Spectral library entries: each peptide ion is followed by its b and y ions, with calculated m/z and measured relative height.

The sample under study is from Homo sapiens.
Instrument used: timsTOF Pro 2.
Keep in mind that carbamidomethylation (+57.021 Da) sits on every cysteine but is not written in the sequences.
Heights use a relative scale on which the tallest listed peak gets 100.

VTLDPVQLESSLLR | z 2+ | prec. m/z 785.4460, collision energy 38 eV
401.287 42 y3
429.234 77 b4
488.319 21 y4
526.287 21 b5
575.351 59 y5
625.356 54 b6
704.394 34 y6
753.414 100 b7
817.478 37 y7
866.498 44 b8
945.536 65 y8
995.541 34 b9
1044.605 79 y9
1141.658 44 y10
1256.684 33 y11
1282.689 10 b12
1369.769 20 y12
1470.816 12 y13

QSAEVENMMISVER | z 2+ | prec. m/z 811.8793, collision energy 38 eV
304.162 44 y2
403.230 66 y3
416.178 58 b4
490.262 64 y4
515.246 48 b5
603.346 49 y5
734.387 49 y6
758.332 100 b7
865.427 41 y7
979.470 60 y8
1108.513 25 y9
1207.581 31 y10
1220.529 35 b11
1336.624 42 y11
1407.661 40 y12

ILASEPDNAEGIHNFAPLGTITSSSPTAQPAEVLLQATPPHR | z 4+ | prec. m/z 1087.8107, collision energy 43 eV
506.283 54 y4
514.287 82 b5
607.331 86 y5
911.447 35 b9
919.511 21 y8
957.016 34 y18²⁺
1000.532 100 y19²⁺
1081.050 89 b21²⁺
1094.572 29 y21²⁺
1175.090 53 b23²⁺
1335.217 56 y26²⁺

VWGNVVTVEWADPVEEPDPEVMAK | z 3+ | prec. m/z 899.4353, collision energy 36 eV
448.259 29 y4
556.288 18 b5
655.356 44 b6
670.824 100 y12²⁺
674.354 12 y6
728.337 33 y13²⁺
756.404 52 b7
789.381 84 y7
855.472 81 b8
856.895 66 y15²⁺
886.434 43 y8
921.417 57 y16²⁺
984.515 51 b9
1015.477 17 y9
1071.009 38 y19²⁺
1144.519 24 y10
1170.594 36 b10
1241.631 37 b11
1243.588 72 y11
1356.658 22 b12
1552.779 18 b14